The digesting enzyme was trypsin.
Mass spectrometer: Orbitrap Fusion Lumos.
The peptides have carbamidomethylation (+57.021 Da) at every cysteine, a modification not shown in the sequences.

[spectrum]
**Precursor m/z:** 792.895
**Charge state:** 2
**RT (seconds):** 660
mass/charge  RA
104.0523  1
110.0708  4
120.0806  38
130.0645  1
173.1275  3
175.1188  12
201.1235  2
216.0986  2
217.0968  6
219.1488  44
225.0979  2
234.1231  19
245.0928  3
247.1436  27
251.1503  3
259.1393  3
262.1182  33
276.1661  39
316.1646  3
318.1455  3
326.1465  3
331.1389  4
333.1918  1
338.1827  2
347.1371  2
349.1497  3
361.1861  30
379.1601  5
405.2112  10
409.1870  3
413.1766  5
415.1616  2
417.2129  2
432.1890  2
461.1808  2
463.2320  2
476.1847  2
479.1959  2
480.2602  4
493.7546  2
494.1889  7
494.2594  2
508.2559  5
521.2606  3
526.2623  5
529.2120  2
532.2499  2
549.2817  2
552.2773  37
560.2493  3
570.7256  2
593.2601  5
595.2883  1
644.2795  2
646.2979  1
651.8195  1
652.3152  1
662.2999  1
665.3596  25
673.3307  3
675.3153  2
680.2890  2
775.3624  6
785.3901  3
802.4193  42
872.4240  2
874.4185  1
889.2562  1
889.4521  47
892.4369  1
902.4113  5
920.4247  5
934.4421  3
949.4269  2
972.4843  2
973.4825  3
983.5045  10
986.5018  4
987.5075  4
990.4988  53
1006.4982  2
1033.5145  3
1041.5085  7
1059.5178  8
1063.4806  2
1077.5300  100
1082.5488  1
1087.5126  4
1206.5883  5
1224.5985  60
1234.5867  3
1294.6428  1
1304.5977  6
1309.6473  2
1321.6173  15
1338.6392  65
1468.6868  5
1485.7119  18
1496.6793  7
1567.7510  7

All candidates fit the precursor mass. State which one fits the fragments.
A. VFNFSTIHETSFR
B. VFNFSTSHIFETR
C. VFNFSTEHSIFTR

B, sequence VFNFSTSHIFETR.

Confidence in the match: secure, 99%
Peak assignments: 175.1188: y1 +R, 276.1661: y2 +T, 405.2112: y3 +E, 552.2773: y4 +F, 665.3596: y5 +I, 802.4193: y6 +H, 889.4521: y7 +S, 990.4988: y8 +T, 1077.5300: y9 +S, 1224.5985: y10 +F, 1338.6392: y11 +N, 1485.7119: y12 +F, 247.1436: b2 +VF, 361.1861: b3 +N, 508.2559: b4 +F, 595.2883: b5 +S, 920.4247: b8 +TSH, 1033.5145: b9 +I, 259.1393: y2-17, 785.3901: y6-17, 872.4240: y7-17, 972.4843: y8-18, 1059.5178: y9-18, 1206.5883: y10-18, 1321.6173: y11-17, 1468.6868: y12-17, 902.4113: b8-18, 219.1488: a2, 333.1918: a3, 480.2602: a4, 225.0979: int. SH, 234.1231: int. FN-28, 251.1503: int. HI, 262.1182: int. FN, 326.1465: int. TSH, 331.1389: int. NFS-18, 338.1827: int. SHI, 349.1497: int. NFS, 409.1870: int. FNF, 413.1766: int. STSH, 110.0708: H immonium, 120.0806: F immonium